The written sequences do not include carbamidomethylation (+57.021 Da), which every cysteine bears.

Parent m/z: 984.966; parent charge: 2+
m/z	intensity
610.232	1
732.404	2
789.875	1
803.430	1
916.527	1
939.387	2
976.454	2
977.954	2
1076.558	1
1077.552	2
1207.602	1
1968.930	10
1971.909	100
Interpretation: VYGAQNEMCLATQQLSR [good, 90%]
Molecular formula: C81H133N25O28S2 | Calculated mass: 1967.9193 Da | Explained intensity: 15% | Protein's organism: Mus musculus | Neutral mass: 1967.917 Da
Assignments:
y6 732.404
y8 916.527
y9 1076.558
y10 1207.602
y13(2+) 789.875
p-NH3(2+) 976.454
p 1968.930

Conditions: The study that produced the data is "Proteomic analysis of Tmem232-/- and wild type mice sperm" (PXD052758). This sample is of Mus musculus origin. Experimental condition: material: sperm from caudal epididymis; time: 8 weeks old; multiplexed genotypes: Tmem232 knockout and wild type. The protein sample was treated with trypsin for digestion. Instrument | timsTOF Pro. These are deconvoluted peaks, so an ion of higher charge, the precursor included, can appear at its 1+ m/z.